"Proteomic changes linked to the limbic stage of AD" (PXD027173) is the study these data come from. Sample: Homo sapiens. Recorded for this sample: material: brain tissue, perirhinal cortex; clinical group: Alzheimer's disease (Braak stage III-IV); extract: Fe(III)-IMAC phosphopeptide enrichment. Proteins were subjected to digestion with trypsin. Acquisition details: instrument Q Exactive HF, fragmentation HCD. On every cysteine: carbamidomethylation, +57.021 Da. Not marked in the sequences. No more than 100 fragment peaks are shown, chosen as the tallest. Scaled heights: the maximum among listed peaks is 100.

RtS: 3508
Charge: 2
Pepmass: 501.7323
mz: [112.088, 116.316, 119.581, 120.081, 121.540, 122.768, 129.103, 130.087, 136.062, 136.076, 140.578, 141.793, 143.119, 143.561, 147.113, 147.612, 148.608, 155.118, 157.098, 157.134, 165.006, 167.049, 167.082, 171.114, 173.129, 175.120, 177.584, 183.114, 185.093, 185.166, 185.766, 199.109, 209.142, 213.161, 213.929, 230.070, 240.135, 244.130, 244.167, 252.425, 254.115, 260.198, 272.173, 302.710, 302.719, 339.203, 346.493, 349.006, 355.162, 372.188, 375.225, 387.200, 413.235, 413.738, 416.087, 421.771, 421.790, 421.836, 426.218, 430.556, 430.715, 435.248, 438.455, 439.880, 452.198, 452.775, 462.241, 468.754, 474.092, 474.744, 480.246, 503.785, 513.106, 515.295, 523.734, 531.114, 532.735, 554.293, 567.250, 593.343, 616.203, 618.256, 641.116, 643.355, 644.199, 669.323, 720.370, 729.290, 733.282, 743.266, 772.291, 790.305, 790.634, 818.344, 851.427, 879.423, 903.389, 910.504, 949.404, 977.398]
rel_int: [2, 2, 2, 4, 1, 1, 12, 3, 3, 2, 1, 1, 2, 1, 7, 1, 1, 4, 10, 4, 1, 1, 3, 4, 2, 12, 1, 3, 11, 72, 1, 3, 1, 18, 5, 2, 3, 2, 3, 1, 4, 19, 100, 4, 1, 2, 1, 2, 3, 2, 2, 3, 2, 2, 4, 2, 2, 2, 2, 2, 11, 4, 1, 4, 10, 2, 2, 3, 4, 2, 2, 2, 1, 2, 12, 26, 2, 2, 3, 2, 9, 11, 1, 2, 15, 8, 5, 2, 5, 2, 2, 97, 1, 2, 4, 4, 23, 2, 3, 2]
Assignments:
147.11  y_1
260.20  y_2
375.23  y_3
618.26  y_4
733.28  y_5
790.31  y_6
903.39  y_7
452.20  y_7^2
213.16  b_2
743.27  b_6
129.10  y_1-H2O
130.09  y_1-NH3
772.29  y_6-H2O
185.17  a_2
143.12  LG-CO internal
171.11  LG internal
416.09  GDY(+79.97) internal
474.09  DY(+79.97)D internal
531.11  GDY(+79.97)D internal
136.08  Y immonium
Top hit: VLGDY(+79.97)DIK - secure
Modifications: phosphorylation on Y5
Precursor mass error: +3.0 ppm
Backbone bonds with an ion: 7 of 7
Protein: Synapsin-2 (SYN2, Q92777)
Residues: 135-142
Precursor neutral mass: 1001.450 Da